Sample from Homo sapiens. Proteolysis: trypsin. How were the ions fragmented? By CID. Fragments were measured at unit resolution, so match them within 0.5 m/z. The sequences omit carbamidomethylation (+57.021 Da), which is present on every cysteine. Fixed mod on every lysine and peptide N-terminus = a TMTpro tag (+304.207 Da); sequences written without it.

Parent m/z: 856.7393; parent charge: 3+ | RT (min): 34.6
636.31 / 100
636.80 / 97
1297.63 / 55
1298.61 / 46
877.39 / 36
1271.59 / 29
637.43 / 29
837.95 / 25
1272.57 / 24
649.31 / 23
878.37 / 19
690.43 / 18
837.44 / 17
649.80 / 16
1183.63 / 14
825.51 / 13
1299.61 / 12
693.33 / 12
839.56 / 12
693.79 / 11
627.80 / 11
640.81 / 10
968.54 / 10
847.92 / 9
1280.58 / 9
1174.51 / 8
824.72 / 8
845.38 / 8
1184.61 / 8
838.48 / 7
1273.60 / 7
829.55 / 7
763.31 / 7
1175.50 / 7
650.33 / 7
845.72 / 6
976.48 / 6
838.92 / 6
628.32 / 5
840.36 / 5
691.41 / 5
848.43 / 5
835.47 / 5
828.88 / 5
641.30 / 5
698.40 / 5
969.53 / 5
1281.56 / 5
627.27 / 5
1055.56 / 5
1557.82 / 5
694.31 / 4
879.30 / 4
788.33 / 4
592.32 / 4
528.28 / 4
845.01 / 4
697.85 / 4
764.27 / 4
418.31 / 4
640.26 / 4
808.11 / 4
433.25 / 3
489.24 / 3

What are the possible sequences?
QSGLYDSQNPPTVNNCAQDR - almost certain

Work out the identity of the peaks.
{"418.31": "y3", "433.25": "b1", "489.24": "y4", "627.27": "y11-H2O(2+)", "636.31": "y11(2+)", "649.31": "y5", "690.43": "b4", "691.41": "b4 13C", "693.33": "y12(2+)", "697.85": "b10(2+)", "763.31": "y6", "764.27": "y6 13C", "825.51": "a5", "835.47": "b5-H2O", "837.44": "b13-H2O(2+)", "877.39": "y7", "878.37": "y7 13C", "968.54": "b6", "969.53": "b6 13C", "976.48": "y8", "1055.56": "b7", "1174.51": "y10", "1175.50": "y10 13C", "1183.63": "b8", "1184.61": "b8 13C", "1271.59": "y11", "1272.57": "y11 13C", "1280.58": "b9-NH3", "1281.56": "b9-NH3 13C", "1297.63": "b9", "1298.61": "b9 13C"}